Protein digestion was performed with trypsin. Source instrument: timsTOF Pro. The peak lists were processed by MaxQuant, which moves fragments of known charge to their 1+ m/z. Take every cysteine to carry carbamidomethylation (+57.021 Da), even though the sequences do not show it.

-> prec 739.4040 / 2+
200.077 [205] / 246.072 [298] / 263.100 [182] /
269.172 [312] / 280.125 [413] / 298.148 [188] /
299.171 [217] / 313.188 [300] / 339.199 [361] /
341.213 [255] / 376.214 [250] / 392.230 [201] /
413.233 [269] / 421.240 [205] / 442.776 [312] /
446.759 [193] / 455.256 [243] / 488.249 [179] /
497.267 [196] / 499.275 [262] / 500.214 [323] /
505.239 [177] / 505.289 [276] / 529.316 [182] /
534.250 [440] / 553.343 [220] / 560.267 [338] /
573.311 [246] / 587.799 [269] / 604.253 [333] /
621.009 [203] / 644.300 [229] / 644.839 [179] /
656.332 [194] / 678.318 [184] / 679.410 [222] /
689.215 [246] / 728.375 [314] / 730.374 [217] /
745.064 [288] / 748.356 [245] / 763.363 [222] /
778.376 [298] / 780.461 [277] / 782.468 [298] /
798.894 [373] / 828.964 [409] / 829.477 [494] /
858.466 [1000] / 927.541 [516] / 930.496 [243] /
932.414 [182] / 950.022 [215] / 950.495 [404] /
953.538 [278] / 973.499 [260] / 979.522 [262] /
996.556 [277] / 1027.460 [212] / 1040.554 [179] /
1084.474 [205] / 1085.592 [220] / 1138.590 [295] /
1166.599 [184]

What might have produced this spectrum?
INLPIQTFSALNF (99%)

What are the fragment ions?
- b(8)+, 927.541
- y(5)-NH3+, 534.250
- y(2)+, 280.125
- b(9)-H2O+, 996.556
- b(7)+, 780.461
- b(3)+, 341.213
- b(6)+, 679.410
- b(10)+, 1085.592
- b(4)-NH3+, 421.240
- y(2)-NH3+, 263.100
- y(9)+, 1040.554

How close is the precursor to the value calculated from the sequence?
Compared with the calculated m/z (739.4061), the error amounts to -2.9 ppm.

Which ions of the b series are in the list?
b3, b6, b7, b8 and b10.